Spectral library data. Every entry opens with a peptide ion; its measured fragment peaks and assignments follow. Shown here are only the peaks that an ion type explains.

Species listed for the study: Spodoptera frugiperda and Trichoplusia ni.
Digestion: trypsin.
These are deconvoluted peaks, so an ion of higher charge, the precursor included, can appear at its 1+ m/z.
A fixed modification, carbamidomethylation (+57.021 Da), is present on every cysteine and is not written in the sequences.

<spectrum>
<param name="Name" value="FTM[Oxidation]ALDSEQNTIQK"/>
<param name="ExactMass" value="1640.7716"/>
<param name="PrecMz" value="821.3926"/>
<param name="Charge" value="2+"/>
<mz_array>120.081 129.103 130.086 147.113 191.085 219.080 221.129 242.149 249.092 249.123 257.161 258.145 275.172 320.129 332.163 378.147 388.256 396.159 447.192 467.197 489.305 552.286 580.280 603.349 731.404 860.447 947.479 1062.507 1175.589 1246.625</mz_array>
<intensity_array>7 4 3 3 15 15 6 4 6 5 12 14 16 14 13 13 13 20 5 24 8 5 6 14 16 15 45 100 59 59</intensity_array>
<ion>"Imm-F" "y1-H2O" "y1-NH3" "y1" "internal M[Oxidation]A-CO" "internal M[Oxidation]A" "a2" "internal IQ" "internal TM[Oxidation]" "b2" "y2-H2O" "y2-NH3" "y2" "internal TM[Oxidation]A" "internal M[Oxidation]AL" "b3-H2O" "y3" "b3" "internal M[Oxidation]ALD" "b4" "y4" "a5" "b5" "y5" "y6" "y7" "y8" "y9" "y10" "y11"</ion>
</spectrum>
Conf.: confident, 99%

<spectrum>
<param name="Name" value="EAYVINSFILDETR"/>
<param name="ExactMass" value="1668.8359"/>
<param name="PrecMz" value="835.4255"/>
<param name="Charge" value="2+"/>
<mz_array>136.076 173.092 175.119 183.077 201.087 276.167 346.141 364.149 405.209 445.207 520.231 633.327 746.401 893.474 980.507 1077.511 1094.551 1190.598 1207.621 1306.700</mz_array>
<intensity_array>39 4 6 4 26 8 5 35 7 7 5 17 10 22 29 10 100 7 62 23</intensity_array>
<ion>"Imm-Y" "a2" "y1" "b2-H2O" "b2" "y2" "b3-H2O" "b3" "y3" "b4-H2O" "y4" "y5" "y6" "y7" "y8" "y9-NH3" "y9" "y10-NH3" "y10" "y11"</ion>
</spectrum>
Conf.: confident, 99%